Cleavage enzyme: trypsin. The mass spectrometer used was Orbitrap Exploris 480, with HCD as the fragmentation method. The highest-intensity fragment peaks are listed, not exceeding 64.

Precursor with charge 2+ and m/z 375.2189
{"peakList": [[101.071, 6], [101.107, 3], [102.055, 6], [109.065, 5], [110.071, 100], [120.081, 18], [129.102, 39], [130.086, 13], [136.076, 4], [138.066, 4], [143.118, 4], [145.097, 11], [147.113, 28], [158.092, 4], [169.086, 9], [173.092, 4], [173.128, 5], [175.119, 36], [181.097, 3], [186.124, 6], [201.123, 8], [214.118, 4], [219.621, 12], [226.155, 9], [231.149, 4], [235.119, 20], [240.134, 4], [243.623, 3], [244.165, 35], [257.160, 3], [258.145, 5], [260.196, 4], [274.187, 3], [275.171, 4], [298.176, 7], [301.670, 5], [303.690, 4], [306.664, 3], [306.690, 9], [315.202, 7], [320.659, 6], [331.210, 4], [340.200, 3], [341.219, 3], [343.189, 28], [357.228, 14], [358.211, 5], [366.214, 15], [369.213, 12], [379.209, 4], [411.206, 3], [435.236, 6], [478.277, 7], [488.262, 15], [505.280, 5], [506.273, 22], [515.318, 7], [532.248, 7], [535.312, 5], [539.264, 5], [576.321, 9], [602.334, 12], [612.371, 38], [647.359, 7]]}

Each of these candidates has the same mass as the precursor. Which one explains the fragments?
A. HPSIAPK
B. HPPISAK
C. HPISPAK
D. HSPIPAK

The answer is A. For the b and y ions, the match counts are 9 for A, 5 for B, 7 for C and 5 for D.

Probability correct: 99%
Peaks accounted for: imm K = 101.11; imm H = 110.07; y_1-H2O = 129.10; y_1-NH3 = 130.09; y_1 = 147.11; internal SI-CO = 173.13; internal SI = 201.12; y_2-H2O = 226.16; b_2 = 235.12; y_2 = 244.17; y_3-NH3 = 298.18; y_6^2 = 306.69; y_3 = 315.20; p-H2O^2 = 366.21; internal PSIA = 369.21; b_4 = 435.24; a_5 = 478.28; b_5-H2O = 488.26; b_5 = 506.27; y_5 = 515.32; y_6 = 612.37